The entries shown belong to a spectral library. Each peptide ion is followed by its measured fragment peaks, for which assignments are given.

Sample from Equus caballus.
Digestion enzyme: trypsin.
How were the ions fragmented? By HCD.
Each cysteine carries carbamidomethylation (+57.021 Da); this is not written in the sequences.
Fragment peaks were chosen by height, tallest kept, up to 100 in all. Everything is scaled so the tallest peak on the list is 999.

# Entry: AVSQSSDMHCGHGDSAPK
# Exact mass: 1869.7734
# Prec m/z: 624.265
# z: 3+
mass/charge,Abund,Annotation
143.118,999,a(2)
143.127,15,
143.130,16,
147.113,144,y(1)
149.711,17,
150.173,15,
154.050,17,
158.462,14,
164.034,18,
169.097,20,internal-AP
171.113,325,b(2)
181.060,129,
188.103,20,internal-SQ-CO
198.089,22,internal-SQ-H2O
199.071,67,
216.098,258,internal-SQ
226.156,188,y(2)-H2O
227.139,19,y(2)-NH3
240.134,17,b(3)-H2O
244.166,823,y(2)
244.192,20,
257.162,18,
258.144,31,b(3)
265.073,13,
269.107,26,internal-MH
285.119,38,internal-SQS-H2O
286.105,16,
290.098,34,internal-SSD
303.130,61,internal-SQS
315.202,79,y(3)
402.235,237,y(4)
470.152,21,
484.775,33,
505.190,30,
517.260,25,y(5)
525.208,27,
527.168,23,
532.879,63,
533.229,164,y(10)^2
568.201,17,
574.284,121,y(6)
577.194,31,
591.770,17,
598.752,109,y(11)^2
650.218,24,
664.233,23,
667.225,31,
685.236,77,
694.232,21,
699.782,70,y(13)^2
711.347,67,y(7)
734.295,30,y(14)-H2O^2
734.785,29,y(14)-NH3^2
743.292,200,y(14)^2
768.361,133,y(8)
795.273,22,
798.817,84,y(15)-NH3^2
841.843,25,y(16)-H2O^2
842.328,24,y(16)-NH3^2
850.842,148,y(16)^2
928.393,226,y(9)
990.339,31,
1065.452,99,y(10)
1084.357,58,
1127.381,22,
1153.360,20,
1196.474,30,
1224.416,33,
1242.426,58,
1299.454,34,
1301.436,20,
1368.458,25,
1439.497,68,
1457.505,25,
1458.508,26,
1485.604,25,
END
Confidence in the match: 99%

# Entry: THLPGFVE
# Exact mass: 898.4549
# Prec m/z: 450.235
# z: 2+
mass/charge,Abund,Annotation
141.102,23,
142.123,77,
143.118,52,
147.113,146,
148.061,690,y(1)
152.056,53,
152.107,25,
155.082,110,internal-PG
156.077,26,
157.134,22,
159.092,80,
162.091,18,
166.062,26,
167.093,18,
169.097,51,
169.134,21,
170.060,21,
171.113,18,
173.128,84,
175.119,135,
177.102,71,internal-GF-CO
178.134,20,
183.113,26,
183.149,68,internal-LP-CO
185.092,20,
185.164,19,
187.144,86,
195.088,152,
197.129,29,
200.103,23,
200.140,24,
201.124,106,
204.135,23,
205.098,55,internal-GF
207.113,136,
208.952,18,
211.143,17,internal-LP
213.086,24,
215.140,22,
218.150,99,
219.150,28,
221.104,27,b(2)-H2O
222.087,30,
223.108,54,
223.155,25,internal-HL-CO
229.119,20,y(2)-H2O
235.107,54,
239.114,790,b(2)
239.138,29,
244.166,25,
247.128,117,y(2)
251.150,106,internal-HL
261.159,24,
263.102,51,
268.165,17,internal-LPG
279.146,19,
290.162,31,
297.135,23,
302.150,122,internal-PGF
303.149,17,
308.171,29,
313.177,27,
320.126,52,
334.189,100,b(3)-H2O
341.160,53,
352.198,999,b(3)
352.244,23,
365.220,21,
373.224,28,
376.201,26,
378.141,21,
385.189,17,
386.241,80,
387.240,83,
401.217,20,internal-PGFV
422.184,20,
422.240,75,
433.221,16,
454.246,92,
468.237,20,
491.224,19,
506.272,185,b(5)
507.282,20,
522.255,17,
540.256,163,
569.307,71,
601.406,23,
607.335,17,
611.324,19,
625.347,195,a(6)
635.332,28,b(6)-H2O
639.320,58,
649.348,17,
653.341,291,b(6)
684.338,27,
700.472,28,
724.408,19,
752.411,17,b(7)
771.400,31,
785.381,22,
END
Confidence in the match: 95%

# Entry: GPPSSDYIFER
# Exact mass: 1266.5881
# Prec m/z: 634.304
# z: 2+
mass/charge,Abund,Annotation
143.118,118,
147.113,231,
148.060,158,
155.082,418,b(2)
155.093,29,
157.097,34,
157.134,76,
159.091,57,
169.097,61,
169.133,205,
171.113,90,
173.092,76,
173.129,28,
175.119,263,y(1)
181.060,34,
183.113,77,
183.149,29,
185.092,63,
197.129,143,
199.108,104,
200.140,58,
201.087,25,
201.123,60,
212.103,30,
215.139,85,
217.082,61,
226.155,35,
227.102,144,
229.119,26,
231.115,35,
233.129,79,
240.135,25,
242.150,65,
243.134,58,
244.165,180,
246.127,28,
247.129,112,
249.123,35,
258.142,54,
260.106,118,
268.166,36,
277.118,32,
284.124,123,
310.177,34,
329.147,28,
339.166,24,b(4)
357.178,29,
371.238,27,
373.191,68,
376.150,28,
383.192,76,
387.152,28,internal-PSSD
403.198,29,
404.249,27,
431.193,62,
434.202,36,y(3)-NH3
451.229,33,y(3)
464.252,267,
472.252,131,
502.270,25,
513.316,37,
515.296,26,
516.279,34,
550.213,36,internal-PSSDY
564.313,36,y(4)
585.313,31,
590.320,28,
606.293,26,
618.325,34,
626.352,339,
660.372,25,
681.405,66,
685.390,27,
727.377,328,y(5)
731.409,83,
739.432,36,
752.480,101,
780.476,225,
784.452,70,
842.406,60,y(6)
851.508,86,
865.562,76,
877.439,28,
893.560,190,
913.481,34,
922.544,32,
929.440,142,y(7)
943.529,77,
992.487,83,
993.616,93,
1016.464,200,y(8)
1017.483,119,
1021.615,200,
1026.529,28,
1040.512,26,
1072.555,64,
1095.517,78,y(9)-H2O
1096.503,85,y(9)-NH3
1113.521,999,y(9)
1115.508,48,
END
Confidence in the match: 99%

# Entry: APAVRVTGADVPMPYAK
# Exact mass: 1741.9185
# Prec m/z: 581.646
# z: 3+
mass/charge,Abund,Annotation
141.102,228,a(2)
143.118,43,internal-AV-CO
147.076,25,
147.113,150,y(1)
153.102,139,
159.078,25,internal-TG
159.092,99,
169.097,155,b(2)
169.134,19,internal-VP-CO
170.060,21,
171.113,19,internal-AV
173.128,82,
175.119,108,
181.097,20,
183.113,28,
183.149,27,
187.086,88,
187.107,50,
187.144,81,
193.097,19,
197.128,57,internal-VP
199.180,20,
200.140,115,y(2)-H2O
201.088,18,
201.105,180,internal-PM-CO
201.124,74,y(2)-NH3
204.134,20,
207.112,18,internal-YA-CO
215.139,110,
216.114,142,
218.149,245,y(2)
226.118,16,
227.102,25,
229.100,135,internal-PM
233.129,188,internal-PY-CO
235.107,23,internal-YA
240.134,57,b(3)
243.134,19,
244.110,162,
245.110,53,
258.146,20,internal-VTG
261.123,194,internal-PY
332.160,261,internal-PYA
350.171,51,
353.683,116,y(6)^2
358.152,63,
363.185,30,
376.726,18,b(8)^2
381.213,100,y(3)
382.208,18,
392.163,22,internal-MPY
398.245,17,
424.264,17,internal-PAVR
434.238,326,
469.759,30,b(10)^2
477.232,52,
478.266,999,y(4)
483.770,27,
484.265,22,
488.319,26,
489.215,29,internal-PMPY
495.299,24,b(5)
505.289,17,
532.298,25,
534.717,26,
535.783,126,
560.249,58,
564.281,18,
578.276,109,
593.299,21,
600.304,18,
609.309,149,y(5)
648.336,22,
688.354,17,
691.363,94,
692.365,138,
699.377,124,
706.359,442,y(6)
748.413,16,
752.435,68,b(8)
770.416,292,
787.918,94,y(15)^2
795.484,52,a(9)
804.441,50,
805.438,83,y(7)
823.470,26,b(9)
836.943,19,
866.516,63,
867.467,490,
901.467,19,
902.462,22,
918.485,28,
919.493,87,
938.506,899,b(10)
966.545,84,
967.528,18,
1026.529,21,
1037.576,67,b(11)
1069.578,58,
1097.575,60,
END
Confidence in the match: 99%

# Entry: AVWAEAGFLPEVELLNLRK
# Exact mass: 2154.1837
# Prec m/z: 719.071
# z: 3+
mass/charge,Abund,Annotation
143.118,187,a(2)
147.076,17,
147.113,18,y(1)
157.134,16,
158.096,52,
159.092,852,immonium W
170.060,57,
171.113,65,b(2)
173.092,23,internal-AE-CO
175.119,15,
177.102,61,internal-GF-CO
183.077,25,internal-AE-H2O
185.107,23,
187.087,68,
197.129,19,
199.108,70,internal-PE-CO
201.087,60,internal-AE
201.124,25,internal-EV-CO
205.097,61,internal-GF
211.144,16,internal-LP
212.103,19,
213.103,44,
227.103,153,internal-PE
228.132,21,internal-LN
229.118,22,internal-EV
230.129,106,internal-WA-CO
231.113,23,
233.165,23,
241.098,66,
243.134,16,internal-EL
258.126,115,internal-WA
266.113,27,
269.150,17,
272.124,46,internal-AEA
276.134,156,internal-AGF
284.123,34,
286.154,19,internal-VW
303.133,16,
303.214,29,y(2)
318.182,26,internal-GFL
326.171,71,internal-PEV
329.155,18,
340.187,18,internal-LPE
342.146,23,
347.172,18,
357.192,109,b(3)
359.171,78,
361.224,35,
370.140,37,
377.182,64,
383.193,27,
387.166,131,internal-WAE
389.218,28,internal-AGFL
397.209,18,
405.177,51,internal-EAGF
416.300,29,y(3)
428.230,68,b(4)
441.173,21,
448.220,35,
455.214,57,internal-PEVE
458.203,23,internal-WAEA
473.241,19,
476.214,34,
490.266,27,
492.815,23,y(8)^2
498.199,20,
500.250,20,
513.316,16,y(4)-NH3
515.330,16,
518.261,23,
530.341,94,y(4)
540.300,18,
544.276,15,
561.303,20,
568.297,32,internal-PEVEL
587.851,20,
605.862,291,y(10)^2
617.273,15,
628.413,15,
643.426,106,y(5)
645.267,17,
662.294,15,
662.403,52,y(11)^2
739.470,17,
756.509,145,y(6)
758.351,16,
810.474,15,
856.529,27,
885.552,183,y(7)
984.622,155,y(8)
1064.612,30,
1082.622,142,
1113.660,88,y(9)
1192.701,20,y(10)-H2O
1193.695,57,y(10)-NH3
1210.716,999,y(10)
1323.797,100,y(11)
1470.876,25,y(12)
1471.858,18,
1527.886,36,y(13)
END
Confidence in the match: 99%